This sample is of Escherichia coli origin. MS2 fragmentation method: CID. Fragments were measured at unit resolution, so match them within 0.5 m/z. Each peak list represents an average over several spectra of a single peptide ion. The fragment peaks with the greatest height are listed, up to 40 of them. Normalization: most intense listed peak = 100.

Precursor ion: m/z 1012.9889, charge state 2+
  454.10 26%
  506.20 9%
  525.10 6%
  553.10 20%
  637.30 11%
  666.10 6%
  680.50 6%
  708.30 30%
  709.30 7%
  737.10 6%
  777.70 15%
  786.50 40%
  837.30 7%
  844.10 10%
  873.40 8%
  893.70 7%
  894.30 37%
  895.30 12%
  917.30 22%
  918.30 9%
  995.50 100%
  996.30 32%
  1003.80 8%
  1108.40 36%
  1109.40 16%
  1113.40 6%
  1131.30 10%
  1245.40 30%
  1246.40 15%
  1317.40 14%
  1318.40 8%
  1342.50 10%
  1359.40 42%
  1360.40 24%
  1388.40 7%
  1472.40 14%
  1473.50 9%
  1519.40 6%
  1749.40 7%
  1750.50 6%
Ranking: {"Q(pyro)QVDVINHLTGEAMTETR": "99%"}
Mods: cyclisation to pyroglutamate on Q1
Formula: C84H137N25O31S
Share of listed intensity explained: 90%
Residues whose order the peaks leave open: Q1-Q2, T15-R18
Peak labels:
y4+: 506.20
y5+: 637.30
y6+: 708.30
y7+: 837.30
y8+: 894.30
y9+: 995.50
y10+: 1108.40
y11+: 1245.40
y12+: 1359.40
y12++: 680.50
y13+: 1472.40
y13++: 737.10
y14++: 786.50
y15++: 844.10
y16++: 893.70
b4+: 454.10
b5+: 553.10
b6+: 666.10
b8+: 917.30
b10+: 1131.30
b12+: 1317.40
b13+: 1388.40
b14+: 1519.40
y12-NH3+: 1342.50
b10-H2O+: 1113.40
a5+: 525.10
prec-H2O++: 1003.80
y6+ isotope: 709.30
y8+ isotope: 895.30
b8+ isotope: 918.30
y10+ isotope: 1109.40
y11+ isotope: 1246.40
b12+ isotope: 1318.40
y12+ isotope: 1360.40
y13+ isotope: 1473.50